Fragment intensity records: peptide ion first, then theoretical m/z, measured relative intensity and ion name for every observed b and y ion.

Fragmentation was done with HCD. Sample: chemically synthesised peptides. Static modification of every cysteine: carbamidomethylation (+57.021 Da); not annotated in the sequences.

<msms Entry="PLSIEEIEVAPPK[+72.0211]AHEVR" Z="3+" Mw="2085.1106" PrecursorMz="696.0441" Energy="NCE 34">
<productMz>175.119 211.144 270.648 274.187 298.176 403.230 406.225 411.260 454.751 503.277 538.796 540.289 540.303 611.326 669.345 782.429 811.442 908.495 911.472 938.494 1005.548 1010.540 1076.585 1081.578 1175.653 1304.696 1417.780</productMz>
<rel>10 10 1 10 12 2 1 4 17 74 4 8 8 8 20 10 6 35 20 1 100 4 25 2 9 7 2</rel>
<label>"y1" "b2" "y4(2+)" "y2" "b3" "y3" "y6(2+)" "b4" "y7(2+)" "y8(2+)" "y9(2+)" "y4" "b5" "y5" "b6" "b7" "y6" "y7" "b8" "y16(2+)" "y8" "b9" "y9" "b10" "y10" "y11" "y12"</label>
</msms>

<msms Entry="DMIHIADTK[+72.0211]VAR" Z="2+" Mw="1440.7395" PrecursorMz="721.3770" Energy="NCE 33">
<productMz>175.119 246.156 247.075 497.218 541.801 545.341 598.343 610.302 646.388 761.415 796.366 832.452 897.413 945.536 1082.595 1097.530 1195.679</productMz>
<rel>48 5 23 44 44 3 5 10 26 20 2 100 3 74 43 2 5</rel>
<label>"y1" "y2" "b2" "b4" "y9(2+)" "y4" "y10(2+)" "b5" "y5" "y6" "b7" "y7" "b8" "y8" "y9" "b9" "y10"</label>
</msms>

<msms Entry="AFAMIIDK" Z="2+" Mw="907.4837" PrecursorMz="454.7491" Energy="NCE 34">
<productMz>147.113 219.113 262.140 290.150 310.178 375.224 488.308 619.348 690.385 837.454</productMz>
<rel>62 90 85 19 26 93 49 34 100 12</rel>
<label>"y1" "b2" "y2" "b3" "y5(2+)" "y3" "y4" "y5" "y6" "y7"</label>
</msms>

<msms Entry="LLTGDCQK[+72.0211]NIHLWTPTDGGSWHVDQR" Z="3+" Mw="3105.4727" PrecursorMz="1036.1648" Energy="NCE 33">
<productMz>175.119 227.175 303.178 517.273 654.332 677.810 1041.486 1354.613 1455.661 1641.740</productMz>
<rel>33 35 100 9 16 20 35 58 21 21</rel>
<label>"y1" "b2" "y2" "y4" "y5" "y12(2+)" "y9" "y12" "y13" "y14"</label>
</msms>

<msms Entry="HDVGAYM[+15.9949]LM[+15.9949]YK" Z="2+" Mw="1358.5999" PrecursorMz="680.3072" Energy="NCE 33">
<productMz>147.113 253.093 310.176 352.162 395.663 409.183 457.212 480.220 570.296 643.283 717.331 790.319 903.403 951.431 1008.453 1050.438 1107.521 1222.548</productMz>
<rel>12 100 18 16 14 5 14 12 7 13 3 13 7 2 12 3 12 9</rel>
<label>"y1" "b2" "y2" "b3" "b7(2+)" "b4" "y3" "b5" "y4" "b6" "y5" "b7" "b8" "y7" "y8" "b9" "y9" "y10"</label>
</msms>

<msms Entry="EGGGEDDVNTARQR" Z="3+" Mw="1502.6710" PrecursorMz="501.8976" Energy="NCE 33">
<productMz>175.119 187.071 244.093 301.114 303.178 430.157 480.254</productMz>
<rel>100 6 36 49 19 19 10</rel>
<label>"y1" "b2" "b3" "b4" "y2" "b5" "y8(2+)"</label>
</msms>

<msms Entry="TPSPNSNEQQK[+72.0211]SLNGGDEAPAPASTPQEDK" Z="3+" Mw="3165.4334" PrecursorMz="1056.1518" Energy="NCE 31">
<productMz>147.113 199.108 262.140 286.140 359.174 391.182 438.209 486.735 497.235 519.241 570.780 584.267 606.299 616.294 642.297 685.813 698.310 717.341 728.334 756.844 799.376 804.373 827.353 827.887 875.411 955.412 972.463 978.432 1013.951 1043.500 1083.470 1097.996 1140.553 1170.551 1211.590 1283.586 1335.610 1340.633 1370.618 1483.702 1512.681 1569.703 1597.745 1683.746 1711.788 1826.815 1883.862</productMz>
<rel>3 3 6 3 1 4 1 62 2 1 33 2 7 76 11 3 3 15 1 1 5 14 14 21 4 13 67 3 2 9 14 1 100 1 9 21 1 4 5 4 4 1 1 4 1 1 1</rel>
<label>"y1" "b2" "y2" "b3" "y6(2+)" "y3" "y8(2+)" "y9(2+)" "b5" "y4" "y11(2+)" "b6" "y12(2+)" "y5" "b11(2+)" "b12(2+)" "b7" "y6" "y14(2+)" "y15(2+)" "b14(2+)" "y7" "b8" "b15(2+)" "y8" "b9" "y9" "b18(2+)" "b19(2+)" "y10" "b10" "b21(2+)" "y11" "y22(2+)" "y12" "b11" "y25(2+)" "y13" "b12" "b13" "y15" "y16" "b14" "y17" "b16" "b17" "y19"</label>
</msms>

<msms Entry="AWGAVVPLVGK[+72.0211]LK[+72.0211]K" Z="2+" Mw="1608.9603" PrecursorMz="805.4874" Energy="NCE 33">
<productMz>147.113 258.124 315.145 347.229 386.182 460.313 485.251 513.832 584.319 717.451 816.519 929.603 1026.656 1125.724 1224.793 1352.851</productMz>
<rel>11 14 38 7 24 7 22 7 6 19 11 5 100 27 9 14</rel>
<label>"y1" "b2" "b3" "y2" "b4" "y3" "b5" "y8(2+)" "b6" "y5" "y6" "y7" "y8" "y9" "y10" "y12"</label>
</msms>

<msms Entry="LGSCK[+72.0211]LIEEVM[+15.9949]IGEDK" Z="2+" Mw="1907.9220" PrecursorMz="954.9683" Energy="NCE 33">
<productMz>147.113 171.113 258.145 262.140 418.175 448.204 561.288 708.323 759.881 807.392 936.434 1065.477 1178.561 1291.645 1348.649 1491.761</productMz>
<rel>72 19 16 35 28 91 58 44 35 28 41 100 98 81 81 29</rel>
<label>"y1" "b2" "b3" "y2" "b4" "y4" "y5" "y6" "b13(2+)" "y7" "y8" "y9" "y10" "y11" "b11" "y12"</label>
</msms>